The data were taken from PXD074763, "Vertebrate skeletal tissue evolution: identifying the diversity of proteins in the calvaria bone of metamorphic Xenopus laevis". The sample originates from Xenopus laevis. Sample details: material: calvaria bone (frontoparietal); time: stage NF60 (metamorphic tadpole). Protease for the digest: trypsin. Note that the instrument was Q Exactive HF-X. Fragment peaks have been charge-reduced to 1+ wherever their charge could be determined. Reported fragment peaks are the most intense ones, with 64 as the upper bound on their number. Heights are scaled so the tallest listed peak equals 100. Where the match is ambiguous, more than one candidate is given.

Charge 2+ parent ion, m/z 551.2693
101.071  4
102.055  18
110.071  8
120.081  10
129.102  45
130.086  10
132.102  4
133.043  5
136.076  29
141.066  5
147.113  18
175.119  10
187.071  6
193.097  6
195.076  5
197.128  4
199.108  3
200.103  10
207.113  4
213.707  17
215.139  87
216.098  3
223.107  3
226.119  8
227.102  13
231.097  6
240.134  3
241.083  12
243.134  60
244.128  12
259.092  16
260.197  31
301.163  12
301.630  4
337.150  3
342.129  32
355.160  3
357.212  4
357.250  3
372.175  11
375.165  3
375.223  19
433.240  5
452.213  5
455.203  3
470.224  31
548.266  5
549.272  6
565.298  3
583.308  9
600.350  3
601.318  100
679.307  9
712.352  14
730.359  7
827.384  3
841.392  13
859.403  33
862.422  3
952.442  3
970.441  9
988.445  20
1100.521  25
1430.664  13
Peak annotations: 132.102 y(1) | 260.197 y(2) | 375.223 y(3) | 601.318 y(5) | 301.163 y(5)^2 | 730.359 y(6) | 859.403 y(7) | 988.445 y(8) | 243.134 b(2) | 372.175 b(3) | 970.441 b(8) | 357.212 y(3)-H2O | 583.308 y(5)-H2O | 712.352 y(6)-H2O | 841.392 y(7)-H2O | 215.139 a(2) | 199.108 internal EP-CO | 227.102 internal EP | 231.097 internal EE-CO | 241.083 internal EE-H2O | 244.128 internal DK | 259.092 internal EE | 342.129 internal PED | 470.224 internal PEDK | 102.055 Imm-E
Proposed sequence: LEEEPEDKL - very high, 99%
Elemental formula: C47H76N10O20; Intensity explained: 65%; Cleavages seen: 7 of 8; Source protein: Alpha-2-antiplasmin isoform X1 (serpinf2.L, A0A1L8HD88); Location: 145-153; Organism: Xenopus laevis; Precursor neutral mass: 1100.524 Da